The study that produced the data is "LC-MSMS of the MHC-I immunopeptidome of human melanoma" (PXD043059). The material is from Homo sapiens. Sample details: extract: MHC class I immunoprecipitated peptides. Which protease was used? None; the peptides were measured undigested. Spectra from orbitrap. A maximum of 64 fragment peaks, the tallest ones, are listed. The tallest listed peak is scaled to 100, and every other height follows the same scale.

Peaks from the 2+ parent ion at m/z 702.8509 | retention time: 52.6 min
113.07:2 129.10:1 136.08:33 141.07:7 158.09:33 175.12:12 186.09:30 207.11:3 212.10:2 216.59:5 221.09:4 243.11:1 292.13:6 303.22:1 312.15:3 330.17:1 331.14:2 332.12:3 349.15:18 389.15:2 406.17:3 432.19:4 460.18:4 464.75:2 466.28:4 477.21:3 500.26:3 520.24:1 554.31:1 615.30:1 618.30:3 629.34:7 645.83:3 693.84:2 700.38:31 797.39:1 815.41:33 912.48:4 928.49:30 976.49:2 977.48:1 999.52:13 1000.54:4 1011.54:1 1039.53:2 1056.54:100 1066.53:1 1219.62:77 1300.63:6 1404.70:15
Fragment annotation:
mz,ion
1056.54,y9
1219.62,y10
158.09,a2
136.08,imm. Y
815.41,y6
700.38,y5
928.49,y7
186.09,b2
349.15,b3
1404.70,prec
999.52,y8
175.12,y1
629.34,y4
292.13,internal-AYG
221.09,internal-YG
466.28,y3
460.18,b5-NH3
500.26,y8^2+
332.12,b3-NH3
406.17,b4
477.21,b5
645.83,y11^2+
1039.53,y9-NH3
389.15,b4-NH3
464.75,y7^2+
693.84,prec-H2O^2+
331.14,b3-H2O
303.22,y2
797.39,y6-H2O
Ranked matches:
* NAYGALDAYYKR, high
Modified residues: none | Theoretical neutral mass: 1403.6834 Da | Precursor error: +2.8 ppm | Intensity explained: 89% | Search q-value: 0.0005 | Source protein: RNA-binding protein 4 (RBM4, Q9BWF3) | Organism: Homo sapiens | Measured neutral mass: 1403.687 Da